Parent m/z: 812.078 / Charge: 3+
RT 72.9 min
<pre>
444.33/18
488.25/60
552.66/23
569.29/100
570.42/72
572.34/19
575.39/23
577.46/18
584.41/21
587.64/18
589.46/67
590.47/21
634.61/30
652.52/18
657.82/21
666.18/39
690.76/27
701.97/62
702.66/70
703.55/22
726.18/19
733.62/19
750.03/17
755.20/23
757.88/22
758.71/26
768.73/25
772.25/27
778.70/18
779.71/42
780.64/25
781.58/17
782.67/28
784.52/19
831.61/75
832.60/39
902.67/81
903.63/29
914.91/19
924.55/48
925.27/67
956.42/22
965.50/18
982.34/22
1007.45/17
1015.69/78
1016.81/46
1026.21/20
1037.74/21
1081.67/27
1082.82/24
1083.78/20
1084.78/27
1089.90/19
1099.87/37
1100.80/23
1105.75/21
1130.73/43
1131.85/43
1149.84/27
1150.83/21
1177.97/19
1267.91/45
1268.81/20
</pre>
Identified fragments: y4 = 488.25, y5 = 589.46, y5+i = 590.47, y11(2+) = 634.61, y6 = 702.66, y6+i = 703.55, y7 = 831.61, y7+i = 832.60, y8 = 902.67, y8+i = 903.63, y16(2+) = 924.55, y17(2+) = 982.34, y9 = 1015.69, y9+i = 1016.81, b9-17 = 1037.74, y19(2+) = 1089.90, y10 or b20(2+) = 1130.73, y11 = 1267.91, y11+i = 1268.81
Rank 1: QQKSDPIQELHDLAEITTPDR [99%]
Theoretical neutral mass: 2433.2136 Da
Intensity explained: 40%
Backbone bonds with an ion: 10 of 20
Precursor neutral mass: 2433.212 Da
Stretches of unproven order: K3-S4, P6-L10, H11-D12, T18-R21

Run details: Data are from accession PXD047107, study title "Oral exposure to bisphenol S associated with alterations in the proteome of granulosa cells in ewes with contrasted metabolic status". This sample is of Ovis aries origin. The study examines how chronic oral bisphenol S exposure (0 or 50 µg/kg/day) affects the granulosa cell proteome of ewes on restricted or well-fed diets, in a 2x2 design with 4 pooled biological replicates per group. The proteins had been digested by trypsin. Acquisition was done on LTQ Orbitrap Velos. Fragment masses are of low resolution, good to about 0.5 m/z.